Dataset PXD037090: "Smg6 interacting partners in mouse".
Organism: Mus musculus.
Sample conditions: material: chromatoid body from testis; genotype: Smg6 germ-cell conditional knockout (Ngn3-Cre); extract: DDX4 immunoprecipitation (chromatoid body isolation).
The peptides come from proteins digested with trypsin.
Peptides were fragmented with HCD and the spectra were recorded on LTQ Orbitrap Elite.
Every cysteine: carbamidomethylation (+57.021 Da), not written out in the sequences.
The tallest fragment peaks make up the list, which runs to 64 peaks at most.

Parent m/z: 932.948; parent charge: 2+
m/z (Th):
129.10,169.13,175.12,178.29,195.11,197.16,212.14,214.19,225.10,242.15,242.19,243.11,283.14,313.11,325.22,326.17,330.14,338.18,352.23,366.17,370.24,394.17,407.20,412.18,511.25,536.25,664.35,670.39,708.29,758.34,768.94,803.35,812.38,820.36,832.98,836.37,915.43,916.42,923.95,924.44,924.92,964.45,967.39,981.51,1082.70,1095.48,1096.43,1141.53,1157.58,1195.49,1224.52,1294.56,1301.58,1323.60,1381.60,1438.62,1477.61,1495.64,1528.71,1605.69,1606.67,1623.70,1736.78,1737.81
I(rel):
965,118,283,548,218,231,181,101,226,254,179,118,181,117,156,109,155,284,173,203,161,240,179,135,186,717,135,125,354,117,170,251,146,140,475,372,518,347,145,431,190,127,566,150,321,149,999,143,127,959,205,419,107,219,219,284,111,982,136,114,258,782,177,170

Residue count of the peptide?
Its length is 17 residues.

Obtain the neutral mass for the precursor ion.
Evaluating 2 × (m/z − 1.00728) gives 1863.881 Da.

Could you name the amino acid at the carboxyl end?
Arginine (R).

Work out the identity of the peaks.
175.12 y1, 407.20 y3, 536.25 y4, 708.29 y6, 967.39 y8, 1096.43 y9, 1195.49 y10, 1294.56 y11, 1381.60 y12, 1438.62 y13, 1495.64 y14, 1623.70 y15, 1736.78 y16, 242.19 b2, 370.24 b3, 670.39 b7, 1157.58 b11, 1477.61 y14-H2O, 1605.69 y15-H2O, 1606.67 y15-NH3, 803.35 y15-H2O 2+, 352.23 b3-H2O, 214.19 a2, 923.95 parent-H2O 2+, 924.44 parent-NH3 2+, 242.15 int IQ, 243.11 int QGG, 330.14 int QGGS

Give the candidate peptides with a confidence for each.
KIQGGSVVEMQGDEMTR
P(correct): 99%

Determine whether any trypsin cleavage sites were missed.
n = 1; after K1.

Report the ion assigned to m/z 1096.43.
Identity of m/z 1096.43: y9 - the last 9 residues (EMQGDEMTR), charge 1+.

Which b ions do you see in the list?
b2, b3, b7 and b11.